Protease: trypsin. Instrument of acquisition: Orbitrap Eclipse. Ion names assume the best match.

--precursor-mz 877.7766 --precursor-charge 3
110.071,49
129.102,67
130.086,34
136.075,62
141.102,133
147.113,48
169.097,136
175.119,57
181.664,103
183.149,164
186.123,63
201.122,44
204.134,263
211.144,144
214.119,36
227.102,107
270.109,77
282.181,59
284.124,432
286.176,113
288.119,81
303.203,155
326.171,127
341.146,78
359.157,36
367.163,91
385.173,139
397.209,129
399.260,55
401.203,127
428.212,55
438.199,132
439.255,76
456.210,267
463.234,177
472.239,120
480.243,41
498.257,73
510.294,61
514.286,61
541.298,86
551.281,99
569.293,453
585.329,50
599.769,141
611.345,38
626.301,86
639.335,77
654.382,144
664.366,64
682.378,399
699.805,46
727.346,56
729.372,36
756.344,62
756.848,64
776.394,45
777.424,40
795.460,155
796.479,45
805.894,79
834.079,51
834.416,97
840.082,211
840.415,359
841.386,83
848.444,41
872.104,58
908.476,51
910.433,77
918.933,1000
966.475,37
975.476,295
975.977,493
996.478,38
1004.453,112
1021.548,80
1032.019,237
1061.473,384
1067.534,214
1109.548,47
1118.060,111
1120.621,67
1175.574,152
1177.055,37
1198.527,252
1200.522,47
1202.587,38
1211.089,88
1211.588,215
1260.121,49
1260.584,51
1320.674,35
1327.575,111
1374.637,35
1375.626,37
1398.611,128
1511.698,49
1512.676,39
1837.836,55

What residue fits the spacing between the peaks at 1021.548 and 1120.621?
The spacing of 99.073 matches valine (V), whose residue mass is 99.068.

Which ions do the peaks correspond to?
y1 at 147.113, y2 at 204.134, y3 at 303.203, y4 at 463.234, y5 at 626.301, y6 at 727.346, y7 at 841.386, y8 at 1004.453, y9 at 1061.473, y10 at 1198.527, y10(2+) at 599.769, y11 at 1327.575, y12 at 1398.611, y12(2+) at 699.805, y13 at 1511.698, y13(2+) at 756.344, y14(2+) at 805.894, y16(2+) at 918.933, y17(2+) at 975.476, y18(2+) at 1032.019, y19(2+) at 1067.534, y20(2+) at 1118.060, y21(2+) at 1175.574, y22(2+) at 1211.089, y23(3+) at 840.082, b2 at 211.144, b3 at 282.181, b4 at 397.209, b5 at 498.257, b6 at 569.293, b7 at 682.378, b8 at 795.460, b10 at 1021.548, b11 at 1120.621, y1-H2O at 129.102, y1-NH3 at 130.086, y2-H2O at 186.123, y3-NH3 at 286.176, y17-H2O(2+) at 966.475, y20-NH3(2+) at 1109.548, y22-NH3(2+) at 1202.587, b5-H2O at 480.243, b6-H2O at 551.281, b7-H2O at 664.366, a2 at 183.149, a6 at 541.298, a7 at 654.382, precursor-NH3(3+) at 872.104, PA-CO internal at 141.102, PA internal at 169.097, PE internal at 227.102, ADT-H2O internal at 270.109, PAD internal at 284.124, ADT internal at 288.119, PEV internal at 326.171, ADTA internal at 359.157, PADT internal at 385.173, TALL internal at 399.260, DTAL internal at 401.203, LPEV internal at 439.255, PADTA internal at 456.210, PEVLA internal at 510.294, PEVLAE internal at 639.335, imm. H at 110.071, imm. Y at 136.075, y13(2+) isotope at 756.848, y23(3+) isotope at 840.415, y17(2+) isotope at 975.977, y22(2+) isotope at 1211.588

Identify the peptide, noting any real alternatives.
IPADTALLPEVLAEHGYNTYC[Carbamidomethyl]VGK (very strong, 99%)